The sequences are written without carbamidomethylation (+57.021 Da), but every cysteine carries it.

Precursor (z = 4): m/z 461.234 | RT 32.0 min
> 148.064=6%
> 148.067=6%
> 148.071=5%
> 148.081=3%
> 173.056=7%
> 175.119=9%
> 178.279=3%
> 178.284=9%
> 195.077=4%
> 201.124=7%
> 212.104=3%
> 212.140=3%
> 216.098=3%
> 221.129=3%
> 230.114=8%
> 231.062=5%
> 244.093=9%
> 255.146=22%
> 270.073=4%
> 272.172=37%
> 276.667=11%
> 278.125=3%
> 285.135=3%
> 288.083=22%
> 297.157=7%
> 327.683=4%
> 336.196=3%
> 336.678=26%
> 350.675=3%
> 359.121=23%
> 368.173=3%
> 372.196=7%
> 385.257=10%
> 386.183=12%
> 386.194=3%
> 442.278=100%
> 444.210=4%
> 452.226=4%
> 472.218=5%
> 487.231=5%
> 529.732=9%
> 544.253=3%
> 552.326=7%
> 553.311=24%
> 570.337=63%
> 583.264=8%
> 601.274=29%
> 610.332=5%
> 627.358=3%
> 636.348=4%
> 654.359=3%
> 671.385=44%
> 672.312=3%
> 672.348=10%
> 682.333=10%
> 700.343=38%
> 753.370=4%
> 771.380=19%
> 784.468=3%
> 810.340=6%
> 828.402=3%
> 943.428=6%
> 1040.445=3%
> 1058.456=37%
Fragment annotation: y(4) = 442.278; y(5) = 570.337; y(6) = 671.385; b(7) = 700.343; y(2) = 272.172; b(11) = 1058.456; b(6) = 601.274; y(5)-NH3 = 553.311; int(AGDD) = 359.121; int(GDD) = 288.083; y(2)-NH3 = 255.146; b(8) = 771.380; b(3) = 386.183; b(7)-H2O = 682.333; a(7) = 672.348; y(3) = 385.257; int(AGD) = 244.093; y(1) = 175.119; b(11)++ = 529.732; b(6)-H2O = 583.264; int(TQ) = 230.114; int(GD) = 173.056; b(10) = 943.428; b(4) = 487.231; b(10)++ = 472.218; int(DD) = 231.062; b(8)-H2O = 753.370; y(6)-NH3++ = 327.683; a(2) = 221.129; b(7)++ = 350.675; b(11)-H2O = 1040.445; int(TQ-H2O) = 212.104; y(6)-NH3 = 654.359; b(8)++ = 386.194; b(9) = 828.402; b(3)-H2O = 368.173; y(7) = 784.468; int(TGG) = 216.098; b(5) = 544.253; y(6)++ = 336.196; int(FH) = 285.135
Ranking:
#1 TFHTGGVAGDDITQGLPR	very strong
Modified residues: none
Share of listed intensity explained: 82%
Precursor neutral mass: 1840.907 Da

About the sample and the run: Protease: trypsin. Spectrometer: Orbitrap Fusion Lumos.